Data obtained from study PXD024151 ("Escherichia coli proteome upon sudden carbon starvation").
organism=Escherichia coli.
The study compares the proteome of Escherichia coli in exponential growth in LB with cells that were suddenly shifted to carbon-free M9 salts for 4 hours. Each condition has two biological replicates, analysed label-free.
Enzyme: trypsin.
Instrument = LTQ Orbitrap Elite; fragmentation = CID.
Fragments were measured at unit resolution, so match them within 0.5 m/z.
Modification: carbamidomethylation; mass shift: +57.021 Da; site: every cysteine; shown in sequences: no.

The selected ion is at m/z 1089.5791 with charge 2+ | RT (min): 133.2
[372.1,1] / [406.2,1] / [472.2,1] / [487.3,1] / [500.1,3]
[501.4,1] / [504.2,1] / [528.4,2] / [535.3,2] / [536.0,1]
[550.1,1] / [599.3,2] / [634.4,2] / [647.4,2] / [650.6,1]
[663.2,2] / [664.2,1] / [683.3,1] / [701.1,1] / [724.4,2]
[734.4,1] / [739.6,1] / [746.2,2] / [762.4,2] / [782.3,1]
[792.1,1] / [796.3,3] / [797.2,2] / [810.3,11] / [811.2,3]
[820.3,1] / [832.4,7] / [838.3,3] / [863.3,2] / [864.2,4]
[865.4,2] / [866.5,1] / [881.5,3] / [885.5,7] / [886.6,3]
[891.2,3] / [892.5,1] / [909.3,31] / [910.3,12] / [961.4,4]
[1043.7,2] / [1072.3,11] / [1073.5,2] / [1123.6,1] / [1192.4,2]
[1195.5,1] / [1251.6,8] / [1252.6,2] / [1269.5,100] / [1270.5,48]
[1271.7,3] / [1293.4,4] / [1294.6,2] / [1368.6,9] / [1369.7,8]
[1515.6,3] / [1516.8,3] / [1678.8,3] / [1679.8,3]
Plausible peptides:
- AADEIYFVPEGTPLSTQLVK, 90%
Modifications: none
Formula: C100H156N22O32
Error: +8.3 ppm
Intensity explained: 74%
Bonds covered: 6 of 19
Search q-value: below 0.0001
Protein match: UPF0053 inner membrane protein YfjD (yfjD, P37908)
Residues: 275-294
Observed mass: 2177.144 Da
What each peak is: 500.1 is b5, 810.3 is b7, 811.2 is b7 isotope, 881.5 is a8, 885.5 is y8, 886.6 is y8 isotope, 891.2 is b8-18, 909.3 is b8, 910.3 is b8 isotope, 1192.4 is b11, 1251.6 is y12-18, 1269.5 is y12, 1270.5 is y12 isotope, 1293.4 is b12, 1294.6 is b12 isotope, 1368.6 is y13, 1369.7 is y13 isotope, 1515.6 is y14, 1678.8 is y15, 1679.8 is y15 isotope